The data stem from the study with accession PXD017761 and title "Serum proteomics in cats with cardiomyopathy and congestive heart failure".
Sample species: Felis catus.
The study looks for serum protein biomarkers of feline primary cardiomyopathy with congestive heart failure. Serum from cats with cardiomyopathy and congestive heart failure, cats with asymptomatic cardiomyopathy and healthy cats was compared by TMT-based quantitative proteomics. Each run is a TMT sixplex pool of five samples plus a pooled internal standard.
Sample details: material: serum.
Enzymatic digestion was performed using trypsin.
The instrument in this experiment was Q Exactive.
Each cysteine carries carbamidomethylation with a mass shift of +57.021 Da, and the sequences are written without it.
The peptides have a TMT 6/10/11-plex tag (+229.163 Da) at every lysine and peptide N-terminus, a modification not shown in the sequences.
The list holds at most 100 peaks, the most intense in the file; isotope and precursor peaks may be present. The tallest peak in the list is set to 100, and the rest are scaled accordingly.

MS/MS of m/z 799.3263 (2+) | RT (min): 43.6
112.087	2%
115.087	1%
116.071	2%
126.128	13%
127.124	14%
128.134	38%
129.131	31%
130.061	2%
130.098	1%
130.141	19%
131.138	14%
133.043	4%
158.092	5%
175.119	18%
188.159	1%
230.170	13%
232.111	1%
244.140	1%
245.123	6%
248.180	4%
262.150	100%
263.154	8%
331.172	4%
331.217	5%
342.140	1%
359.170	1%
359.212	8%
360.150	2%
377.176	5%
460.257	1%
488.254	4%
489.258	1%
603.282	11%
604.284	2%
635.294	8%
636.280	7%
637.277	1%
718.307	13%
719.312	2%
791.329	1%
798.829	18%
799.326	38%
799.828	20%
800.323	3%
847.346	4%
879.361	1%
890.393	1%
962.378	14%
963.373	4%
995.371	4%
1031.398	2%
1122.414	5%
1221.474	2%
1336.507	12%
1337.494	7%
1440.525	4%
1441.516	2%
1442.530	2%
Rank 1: EEDDEDCVN[+0.9840]SR
Match confidence: near certain
Calculated monoisotopic mass: 1596.6413 Da
Error: -2.0 ppm
Explained intensity: 87%
Cleavages seen: 10 of 10
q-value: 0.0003
From protein: Alpha-2-macroglobulin (A2M, A0ABI7YCN6)
Protein positions: 627-637
Precursor neutral mass: 1596.638 Da
Residues the ladder does not order: none
Fragment ions: {"175.119": "y1", "262.150": "y2", "377.176": "y3", "636.280": "y5", "995.371": "y8", "359.212": "b1", "488.254": "b2", "603.282": "b3", "718.307": "b4", "847.346": "b5", "962.378": "b6", "1122.414": "b7", "1221.474": "b8", "1336.507": "b9", "158.092": "y1-NH3", "244.140": "y2-H2O", "245.123": "y2-NH3", "359.170": "y3-H2O", "360.150": "y3-NH3", "331.217": "a1", "460.257": "a2", "799.326": "prec²⁺", "112.087": "immonium R-NH3", "133.043": "immonium C(cam)", "230.170": "whole tag", "126.128": "tag reporter", "127.124": "tag reporter", "128.134": "tag reporter", "129.131": "tag reporter", "130.141": "tag reporter", "131.138": "tag reporter", "263.154": "y2 isotope", "489.258": "b2 isotope", "604.284": "b3 isotope", "719.312": "b4 isotope", "799.828": "prec²⁺ isotope", "963.373": "b6 isotope"}